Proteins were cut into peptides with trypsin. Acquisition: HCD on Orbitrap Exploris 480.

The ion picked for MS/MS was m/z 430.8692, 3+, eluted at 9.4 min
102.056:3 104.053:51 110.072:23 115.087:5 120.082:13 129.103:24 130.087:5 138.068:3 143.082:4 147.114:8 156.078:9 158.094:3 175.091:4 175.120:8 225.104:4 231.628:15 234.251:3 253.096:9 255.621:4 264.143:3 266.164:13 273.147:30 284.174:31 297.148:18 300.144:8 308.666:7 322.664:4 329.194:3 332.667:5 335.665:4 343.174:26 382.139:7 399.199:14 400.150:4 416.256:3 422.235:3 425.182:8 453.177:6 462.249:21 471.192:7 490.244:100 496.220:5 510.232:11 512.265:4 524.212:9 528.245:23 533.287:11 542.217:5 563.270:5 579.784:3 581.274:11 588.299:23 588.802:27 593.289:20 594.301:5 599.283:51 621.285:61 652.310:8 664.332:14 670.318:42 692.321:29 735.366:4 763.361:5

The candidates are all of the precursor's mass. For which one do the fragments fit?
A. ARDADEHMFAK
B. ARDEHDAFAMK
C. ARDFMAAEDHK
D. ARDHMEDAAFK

ARDFMAAEDHK, listed as C. Matching b and y ions: 2 for A, 2 for B, 13 for C and 2 for D.

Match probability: 99%
Ion assignments:
102.056: imm(E)
104.053: imm(M)
110.072: imm(H)
115.087: int AA-CO
120.082: imm(F)
129.103: y1-H2O
130.087: y1-NH3
143.082: int AA
147.114: y1
253.096: int DH
255.621: y4-H2O 2+
266.164: y2-H2O
284.174: y2
300.144: y5 2+
335.665: y6 2+
343.174: b3
382.139: int EDH
399.199: y3
453.177: int AEDH
462.249: a4
490.244: b4
510.232: y4-H2O
528.245: y4
581.274: y5-H2O
593.289: a5
599.283: y5
621.285: b5
652.310: y6-H2O
664.332: a6
670.318: y6
692.321: b6
735.366: a7
763.361: b7